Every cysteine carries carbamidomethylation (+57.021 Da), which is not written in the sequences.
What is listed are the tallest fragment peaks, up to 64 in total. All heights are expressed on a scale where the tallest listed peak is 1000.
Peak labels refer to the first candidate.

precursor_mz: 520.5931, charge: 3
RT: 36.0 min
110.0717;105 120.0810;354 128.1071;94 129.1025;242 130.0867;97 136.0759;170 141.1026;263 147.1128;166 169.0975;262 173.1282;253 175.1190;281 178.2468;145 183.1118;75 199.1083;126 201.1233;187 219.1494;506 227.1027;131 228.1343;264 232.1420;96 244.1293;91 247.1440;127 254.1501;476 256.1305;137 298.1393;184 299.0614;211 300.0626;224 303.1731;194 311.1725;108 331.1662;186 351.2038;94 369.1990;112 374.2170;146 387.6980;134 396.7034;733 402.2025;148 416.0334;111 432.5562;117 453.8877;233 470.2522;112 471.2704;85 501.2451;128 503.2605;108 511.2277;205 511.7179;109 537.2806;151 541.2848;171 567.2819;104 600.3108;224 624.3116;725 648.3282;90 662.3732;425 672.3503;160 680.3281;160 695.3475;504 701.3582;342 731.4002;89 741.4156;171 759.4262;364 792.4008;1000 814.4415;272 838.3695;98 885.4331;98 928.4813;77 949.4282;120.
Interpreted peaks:
m/z 175.1190: y1 +R
m/z 232.1420: y2 +G
m/z 369.1990: y3 +H
m/z 470.2522: y4 +T
m/z 541.2848: y5 +A
m/z 949.4282: y8 +NFM(+15.99)
m/z 567.2819: y10²⁺ +AI
m/z 680.3281: y12²⁺ +PE
m/z 453.8877: y12³⁺
m/z 201.1233: b2 +VT
m/z 885.4331: y8-CH4SO
m/z 648.3282: y12-CH4SO²⁺
m/z 183.1118: b2-H2O
m/z 173.1282: a2
m/z 110.0717: immonium H
m/z 120.0810: immonium F
Putative IDs:
- VTPEAINFM(+15.99)ATHGR [near certain]
Modified residues: oxidation on M9
Chemical formula: C67H106N20O21S
Precursor error: +0.8 ppm
Share of listed intensity explained: 19%
Backbone bonds with an ion: 8 of 13
Order taken from the database: V1-T2, P3-E4, A5-I6, N7-M9
Probable second peptide in the scan: VFPASYAAGR, 2+, precursor 519.77. Ions: b2 247.1440, y4 374.2170, y5 537.2806, y6 624.3116, y7 695.3475, y8 792.4008

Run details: The sample originates from Moorella thermoacetica ATCC 39073. Recorded for this sample: strain: ATCC 39073. Digestion enzyme: trypsin. MS/MS on Orbitrap Fusion Lumos, fragmentation by HCD.